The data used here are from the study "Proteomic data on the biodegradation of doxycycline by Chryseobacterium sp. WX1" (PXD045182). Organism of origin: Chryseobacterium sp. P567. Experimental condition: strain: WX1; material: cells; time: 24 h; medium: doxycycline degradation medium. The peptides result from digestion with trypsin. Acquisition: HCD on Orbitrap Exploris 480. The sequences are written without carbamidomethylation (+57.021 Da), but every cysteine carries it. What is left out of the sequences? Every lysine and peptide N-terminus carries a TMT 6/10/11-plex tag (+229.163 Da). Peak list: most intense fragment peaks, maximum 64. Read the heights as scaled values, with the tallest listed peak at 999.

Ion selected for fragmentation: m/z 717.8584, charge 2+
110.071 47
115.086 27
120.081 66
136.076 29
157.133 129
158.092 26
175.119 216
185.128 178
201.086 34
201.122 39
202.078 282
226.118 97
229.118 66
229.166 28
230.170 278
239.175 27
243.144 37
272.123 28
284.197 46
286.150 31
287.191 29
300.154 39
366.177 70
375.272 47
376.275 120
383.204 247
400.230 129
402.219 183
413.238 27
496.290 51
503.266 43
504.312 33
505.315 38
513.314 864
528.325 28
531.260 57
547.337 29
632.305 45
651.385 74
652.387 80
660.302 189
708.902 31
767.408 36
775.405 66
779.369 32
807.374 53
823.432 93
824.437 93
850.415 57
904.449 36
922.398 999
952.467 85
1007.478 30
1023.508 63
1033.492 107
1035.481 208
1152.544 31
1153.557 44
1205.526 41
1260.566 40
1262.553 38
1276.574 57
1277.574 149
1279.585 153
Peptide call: GDEEFDLPQR
Estimated probability: 99%
Modified residues: only the fixed ones; Formula: C59[13C]4H96N15[15N]O22; Theoretical neutral mass: 1433.6990 Da; Measured neutral mass: 1433.702 Da; Order taken from the database: P8-Q9
Marked peaks: 120.081 (Imm-F), 158.092 (y1-NH3), 175.119 (y1), 201.122 (int. DL-CO), 226.118 (int. PQ), 229.118 (int. DL), 230.170 (tag ion), 286.150 (y2-NH3), 287.191 (b1), 383.204 (y3-NH3), 400.230 (y3), 402.219 (b2), 496.290 (y4-NH3), 503.266 (a3), 513.314 (y4), 531.260 (b3), 632.305 (a4), 660.302 (b4), 775.405 (y6), 807.374 (b5), 904.449 (y7), 922.398 (b6), 1033.492 (y8), 1035.481 (b7)